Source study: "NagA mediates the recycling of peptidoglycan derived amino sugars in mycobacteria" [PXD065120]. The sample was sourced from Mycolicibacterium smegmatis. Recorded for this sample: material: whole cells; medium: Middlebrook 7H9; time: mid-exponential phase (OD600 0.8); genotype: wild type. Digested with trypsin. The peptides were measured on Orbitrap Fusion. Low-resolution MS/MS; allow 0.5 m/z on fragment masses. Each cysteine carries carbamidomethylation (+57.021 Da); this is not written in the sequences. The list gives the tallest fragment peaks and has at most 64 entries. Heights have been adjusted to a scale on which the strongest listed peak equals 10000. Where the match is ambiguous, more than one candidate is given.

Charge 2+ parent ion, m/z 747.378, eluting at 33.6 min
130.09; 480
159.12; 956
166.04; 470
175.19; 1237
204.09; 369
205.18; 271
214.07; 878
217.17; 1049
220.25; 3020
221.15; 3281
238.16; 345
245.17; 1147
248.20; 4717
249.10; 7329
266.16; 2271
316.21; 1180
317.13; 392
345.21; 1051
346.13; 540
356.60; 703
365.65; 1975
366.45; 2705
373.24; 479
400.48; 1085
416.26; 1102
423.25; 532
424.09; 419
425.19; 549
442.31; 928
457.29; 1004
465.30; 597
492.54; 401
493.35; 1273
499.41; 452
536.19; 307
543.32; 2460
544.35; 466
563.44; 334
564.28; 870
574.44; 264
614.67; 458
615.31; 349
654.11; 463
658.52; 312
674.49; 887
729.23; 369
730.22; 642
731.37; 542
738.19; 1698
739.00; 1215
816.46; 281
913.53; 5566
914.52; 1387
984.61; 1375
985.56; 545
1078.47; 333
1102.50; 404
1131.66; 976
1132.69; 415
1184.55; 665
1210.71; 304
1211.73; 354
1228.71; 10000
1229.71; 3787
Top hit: QHPFAPASDTPGLR (99%)
Modifications: none
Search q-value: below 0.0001
From protein: Glycine dehydrogenase (decarboxylating) (gcvP, A0QYF7)
Taxon: Mycolicibacterium smegmatis
Neutral mass: 1492.741 Da
Stretches of unproven order: Q1-H2, P11-L13
Annotation: y1 at 175.19, y4 at 442.31, y5 at 543.32, y6 at 658.52, y7 2+ at 373.24, y8 at 816.46, y9 at 913.53, y9 2+ at 457.29, y10 at 984.61, y11 at 1131.66, y12 at 1228.71, b2 at 266.16, y12-H2O at 1210.71, y12-NH3 at 1211.73, y13-H2O 2+ at 674.49, b2-H2O at 248.20, b2-NH3 at 249.10, b5-H2O at 563.44, b5-NH3 at 564.28, a2 at 238.16, b3-H2O or y3 at 345.21, precursor-H2O 2+ at 738.19, y5 M+1 at 544.35, y9 M+1 at 914.52, y10 M+1 at 985.56, y12 M+1 at 1229.71